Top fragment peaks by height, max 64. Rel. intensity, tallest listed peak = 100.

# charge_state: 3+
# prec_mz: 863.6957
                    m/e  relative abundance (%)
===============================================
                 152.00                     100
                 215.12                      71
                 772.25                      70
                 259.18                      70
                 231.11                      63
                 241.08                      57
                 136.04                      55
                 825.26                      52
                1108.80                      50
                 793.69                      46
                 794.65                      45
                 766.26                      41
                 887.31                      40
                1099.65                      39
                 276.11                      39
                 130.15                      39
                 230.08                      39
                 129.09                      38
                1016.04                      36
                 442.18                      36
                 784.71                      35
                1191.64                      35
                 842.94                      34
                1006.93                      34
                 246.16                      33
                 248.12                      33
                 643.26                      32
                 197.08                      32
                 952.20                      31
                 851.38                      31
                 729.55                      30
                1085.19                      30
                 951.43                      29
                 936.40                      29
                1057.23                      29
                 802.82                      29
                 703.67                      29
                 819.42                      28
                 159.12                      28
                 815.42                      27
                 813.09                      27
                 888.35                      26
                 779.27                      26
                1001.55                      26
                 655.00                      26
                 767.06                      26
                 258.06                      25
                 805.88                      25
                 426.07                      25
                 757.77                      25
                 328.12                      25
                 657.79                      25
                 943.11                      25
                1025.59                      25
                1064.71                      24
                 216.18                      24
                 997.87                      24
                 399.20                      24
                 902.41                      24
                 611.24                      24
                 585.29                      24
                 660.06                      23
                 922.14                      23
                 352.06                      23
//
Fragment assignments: 248.12 (a2+); 258.06 (b2-H2O+); 276.11 (b2+); 328.12 (y3-NH3+); 442.18 (y4+); 643.26 (y6+); 660.06 (b11++); 703.67 (b12++); 729.55 (y13-H3PO4++); 772.25 (y7+); 802.82 (b14-H3PO4++); 842.94 (y14++); 887.31 (y8+); 888.35 (y8+ 13C); 951.43 (y17-H3PO4++); 1025.59 (b18-H3PO4++); 1064.71 (y18++ or y19-H3PO4++)
Likeliest peptide: QFSVQAEDEREST(+79.97)DDESNPLGR [50%] / QFSVQAEDERES(+79.97)TDDESNPLGR [35%] / QFSVQAEDERESTDDES(+79.97)NPLGR [15%]
Organism: Mus musculus

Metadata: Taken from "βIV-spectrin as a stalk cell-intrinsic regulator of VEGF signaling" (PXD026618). Taxonomy: Mus musculus. Recorded for this sample: material: endothelial cells; extract: phosphopeptide enrichment, TiO2. The instrument used was Orbitrap Fusion Lumos. Low-resolution MS/MS; allow 0.5 m/z on fragment masses.